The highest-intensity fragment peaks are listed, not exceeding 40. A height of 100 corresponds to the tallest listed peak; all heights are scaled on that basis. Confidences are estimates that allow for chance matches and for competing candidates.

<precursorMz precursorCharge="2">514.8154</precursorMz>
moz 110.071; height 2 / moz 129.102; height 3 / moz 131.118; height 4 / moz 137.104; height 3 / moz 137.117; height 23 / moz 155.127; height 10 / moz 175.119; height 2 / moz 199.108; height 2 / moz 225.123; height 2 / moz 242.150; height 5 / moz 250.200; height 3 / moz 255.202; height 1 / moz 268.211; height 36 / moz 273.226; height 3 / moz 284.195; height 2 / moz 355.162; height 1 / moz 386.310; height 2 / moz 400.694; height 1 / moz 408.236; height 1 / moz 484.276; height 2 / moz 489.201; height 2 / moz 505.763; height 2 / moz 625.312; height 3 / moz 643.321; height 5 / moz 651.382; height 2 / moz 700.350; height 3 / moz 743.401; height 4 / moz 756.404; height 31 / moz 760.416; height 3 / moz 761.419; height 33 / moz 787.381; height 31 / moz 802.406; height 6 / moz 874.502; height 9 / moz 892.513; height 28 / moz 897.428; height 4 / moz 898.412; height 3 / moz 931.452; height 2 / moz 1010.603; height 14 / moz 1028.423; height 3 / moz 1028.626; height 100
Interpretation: K[Label:13C(6)15N(2)]K[Label:13C(6)15N(2)]LEMDLK[Label:13C(6)15N(2)] (prob. 0.99)
PTMs: a heavy SILAC label on K1, a heavy SILAC label on K2 and a heavy SILAC label on K8; Elemental formula: C26[13C]18H81N5[15N]6O13S; Theoretical neutral mass: 1027.6162 Da; Intensity explained: 73%; Bond coverage: 5 of 7; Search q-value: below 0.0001; Protein: Myosin-9 (MYH9, P35579); Position in protein: 1613-1620; Precursor neutral mass: 1027.616 Da
Fragment assignments: 137.12 -> y1-H2O, 155.13 -> y1, 250.20 -> y2-H2O, 268.21 -> y2, 273.23 -> b2, 386.31 -> b3, 489.20 -> int. LEMD, 625.31 -> y5-H2O, 643.32 -> y5, 756.40 -> y6, 761.42 -> b6, 874.50 -> b7, 892.51 -> y7, 1028.63 -> prec

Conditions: Sample origin: Homo sapiens. Experimental condition: strain: Jurkat T cells with heavy-labelled Raji B cells; material: PD-1-OST affinity-purified complexes from cell lysate; extract: Strep-Tactin affinity purification. The proteins underwent trypsin digestion. The measurements were made on Orbitrap Fusion Lumos. Processing: isotope clusters collapsed and converted to charge 1; other peaks left as measured.